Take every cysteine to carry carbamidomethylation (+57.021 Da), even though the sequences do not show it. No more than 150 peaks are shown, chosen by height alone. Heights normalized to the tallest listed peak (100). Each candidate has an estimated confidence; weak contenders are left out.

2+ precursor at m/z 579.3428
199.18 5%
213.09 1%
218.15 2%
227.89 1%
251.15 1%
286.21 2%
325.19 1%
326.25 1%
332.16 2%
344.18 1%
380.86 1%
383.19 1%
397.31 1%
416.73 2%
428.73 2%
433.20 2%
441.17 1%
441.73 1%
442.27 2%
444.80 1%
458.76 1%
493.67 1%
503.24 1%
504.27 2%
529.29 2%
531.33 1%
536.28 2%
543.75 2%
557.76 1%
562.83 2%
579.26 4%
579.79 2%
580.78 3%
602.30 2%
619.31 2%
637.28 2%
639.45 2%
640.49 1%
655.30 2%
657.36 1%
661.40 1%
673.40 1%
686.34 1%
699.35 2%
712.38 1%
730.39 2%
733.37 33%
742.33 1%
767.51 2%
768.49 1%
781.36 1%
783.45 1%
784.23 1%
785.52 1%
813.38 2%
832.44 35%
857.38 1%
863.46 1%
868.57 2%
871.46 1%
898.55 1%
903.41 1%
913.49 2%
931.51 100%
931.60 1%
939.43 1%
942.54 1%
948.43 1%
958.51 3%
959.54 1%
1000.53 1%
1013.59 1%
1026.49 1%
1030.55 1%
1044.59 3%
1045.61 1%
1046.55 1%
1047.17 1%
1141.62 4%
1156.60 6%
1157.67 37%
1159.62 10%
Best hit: LIVVK[+86.0368]QEDK
Certainty: 85%
Modifications: hydroxyisobutyrylation on K5
Molecular formula: C52H92N12O17
Calculated mass: 1156.6703 Da
Share of listed intensity explained: 66%
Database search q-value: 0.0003
Measured neutral mass: 1156.671 Da
Residues the ladder does not order: E7-K9
Interpreted peaks: 199.18 (a2), 326.25 (b3), 416.73 (y6 2+), 639.45 (b5), 733.37 (y5), 767.51 (b6), 832.44 (y6), 913.49 (y7-H2O), 931.51 (y7), 1044.59 (y8), 1157.67 (parent)

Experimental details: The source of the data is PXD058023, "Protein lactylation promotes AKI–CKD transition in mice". Organism of origin: Mus musculus. Recorded for this sample: material: kidney. Digest: trypsin. Data acquired on timsTOF Pro. Peaks come from MaxQuant's processed lists, in which most multiply charged fragments are given as 1+.